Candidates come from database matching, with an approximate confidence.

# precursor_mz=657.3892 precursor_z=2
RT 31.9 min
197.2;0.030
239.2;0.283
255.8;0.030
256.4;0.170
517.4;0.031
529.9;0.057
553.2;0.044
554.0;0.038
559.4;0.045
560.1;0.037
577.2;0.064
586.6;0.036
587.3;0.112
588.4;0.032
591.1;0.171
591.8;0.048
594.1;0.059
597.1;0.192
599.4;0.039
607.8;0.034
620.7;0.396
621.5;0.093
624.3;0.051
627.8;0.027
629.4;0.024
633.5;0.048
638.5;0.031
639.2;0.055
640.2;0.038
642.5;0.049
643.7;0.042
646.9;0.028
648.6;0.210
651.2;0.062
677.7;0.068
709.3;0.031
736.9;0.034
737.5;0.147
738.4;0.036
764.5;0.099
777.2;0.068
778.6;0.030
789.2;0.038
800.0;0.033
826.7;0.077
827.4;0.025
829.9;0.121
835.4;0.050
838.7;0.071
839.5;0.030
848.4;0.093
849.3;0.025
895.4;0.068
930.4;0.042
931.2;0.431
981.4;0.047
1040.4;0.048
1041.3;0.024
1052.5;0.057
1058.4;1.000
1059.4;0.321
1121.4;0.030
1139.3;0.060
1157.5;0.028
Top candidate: VRPIASLPFASR - almost certain, 99%
Molecular formula: C60H100N18O15
Theoretical neutral mass: 1312.7616 Da
Intensity explained: 45%
Bonds covered: 7 of 11
Protein: Glucose-1-phosphate adenylyltransferase (C8U37_105120, A0A2T5IN24)
Protein's organism: Trichococcus patagoniensis
What each peak is:
197.2;0.030 [?]
239.2;0.283 [b2-NH3+]
255.8;0.030 [?]
256.4;0.170 [b2+]
517.4;0.031 [?]
529.9;0.057 [?]
553.2;0.044 [?]
554.0;0.038 [?]
559.4;0.045 [?]
560.1;0.037 [y5-NH3+]
577.2;0.064 [y5+]
586.6;0.036 [?]
587.3;0.112 [?]
588.4;0.032 [?]
591.1;0.171 [?]
591.8;0.048 [?]
594.1;0.059 [?]
597.1;0.192 [?]
599.4;0.039 [?]
607.8;0.034 [?]
620.7;0.396 [?]
621.5;0.093 [?]
624.3;0.051 [b6+]
627.8;0.027 [?]
629.4;0.024 [?]
633.5;0.048 [?]
638.5;0.031 [?]
639.2;0.055 [?]
640.2;0.038 [?]
642.5;0.049 [?]
643.7;0.042 [?]
646.9;0.028 [?]
648.6;0.210 [p-H2O++]
651.2;0.062 [?]
677.7;0.068 [?]
709.3;0.031 [?]
736.9;0.034 [?]
737.5;0.147 [b7+]
738.4;0.036 [b7+ isotope]
764.5;0.099 [?]
777.2;0.068 [y7+]
778.6;0.030 [?]
789.2;0.038 [?]
800.0;0.033 [?]
826.7;0.077 [?]
827.4;0.025 [?]
829.9;0.121 [?]
835.4;0.050 [?]
838.7;0.071 [?]
839.5;0.030 [?]
848.4;0.093 [y8+]
849.3;0.025 [y8+ isotope]
895.4;0.068 [?]
930.4;0.042 [?]
931.2;0.431 [?]
981.4;0.047 [b9+]
1040.4;0.048 [y10-H2O+]
1041.3;0.024 [y10-H2O+ isotope]
1052.5;0.057 [b10+]
1058.4;1.000 [y10+]
1059.4;0.321 [y10+ isotope]
1121.4;0.030 [?]
1139.3;0.060 [?]
1157.5;0.028 [?]

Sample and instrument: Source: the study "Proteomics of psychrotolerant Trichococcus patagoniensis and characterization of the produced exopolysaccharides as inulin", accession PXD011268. This one is from Trichococcus patagoniensis. Sample details: strain: DSM 18806T; material: cells; treatment: growth at 30 °C; extract: French press lysate, in-gel tryptic digest; fraction: gel slice b. Digestion enzyme: trypsin. Instrument = LTQ Orbitrap; fragmentation = CID. Fragment tolerance: 0.5 m/z.